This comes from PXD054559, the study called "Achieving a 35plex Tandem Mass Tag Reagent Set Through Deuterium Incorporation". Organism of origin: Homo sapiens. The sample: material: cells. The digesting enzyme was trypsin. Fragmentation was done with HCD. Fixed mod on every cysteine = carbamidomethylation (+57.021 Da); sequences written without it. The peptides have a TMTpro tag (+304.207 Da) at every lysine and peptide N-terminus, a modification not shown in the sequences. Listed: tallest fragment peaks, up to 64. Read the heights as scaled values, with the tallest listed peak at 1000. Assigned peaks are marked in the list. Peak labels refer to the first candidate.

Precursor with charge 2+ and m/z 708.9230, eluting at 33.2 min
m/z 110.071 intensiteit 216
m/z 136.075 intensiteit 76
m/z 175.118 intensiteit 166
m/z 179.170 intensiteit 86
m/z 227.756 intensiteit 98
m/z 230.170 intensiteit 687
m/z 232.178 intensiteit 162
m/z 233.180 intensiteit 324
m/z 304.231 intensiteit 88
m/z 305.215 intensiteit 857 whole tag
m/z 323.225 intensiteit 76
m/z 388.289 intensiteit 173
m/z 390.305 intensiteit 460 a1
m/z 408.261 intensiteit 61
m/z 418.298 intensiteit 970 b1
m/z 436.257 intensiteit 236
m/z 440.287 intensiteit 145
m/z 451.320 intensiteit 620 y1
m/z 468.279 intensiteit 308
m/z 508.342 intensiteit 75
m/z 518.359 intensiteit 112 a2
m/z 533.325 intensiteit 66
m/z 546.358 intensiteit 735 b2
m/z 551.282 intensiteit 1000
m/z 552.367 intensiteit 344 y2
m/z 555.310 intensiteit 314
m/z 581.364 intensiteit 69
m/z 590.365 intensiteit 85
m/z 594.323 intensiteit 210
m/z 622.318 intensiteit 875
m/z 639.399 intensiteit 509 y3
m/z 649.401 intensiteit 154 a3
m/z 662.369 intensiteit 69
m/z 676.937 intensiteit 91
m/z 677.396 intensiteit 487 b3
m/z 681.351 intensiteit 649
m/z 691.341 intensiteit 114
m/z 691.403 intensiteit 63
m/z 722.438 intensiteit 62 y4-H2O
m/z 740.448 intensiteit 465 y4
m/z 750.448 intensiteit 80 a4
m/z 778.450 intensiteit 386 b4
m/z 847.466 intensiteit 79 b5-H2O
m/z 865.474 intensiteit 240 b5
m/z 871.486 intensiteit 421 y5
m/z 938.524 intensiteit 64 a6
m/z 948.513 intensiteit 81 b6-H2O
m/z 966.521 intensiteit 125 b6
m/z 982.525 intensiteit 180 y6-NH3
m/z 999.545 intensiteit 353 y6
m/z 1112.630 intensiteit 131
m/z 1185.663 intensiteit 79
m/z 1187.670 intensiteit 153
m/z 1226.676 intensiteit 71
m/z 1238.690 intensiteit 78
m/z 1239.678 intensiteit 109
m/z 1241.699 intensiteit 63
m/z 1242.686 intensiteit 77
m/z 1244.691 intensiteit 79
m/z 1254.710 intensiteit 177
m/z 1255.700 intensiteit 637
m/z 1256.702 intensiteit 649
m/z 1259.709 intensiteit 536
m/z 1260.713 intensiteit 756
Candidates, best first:
  LQMTSTK - almost certain
PTMs: only the fixed ones
Error: +0.8 ppm
Matched intensity: 43%
Bonds covered: 6 of 6
Protein: Ankyrin repeat domain-containing protein 54 (ANKRD54, Q6NXT1)
Position in protein: 268-274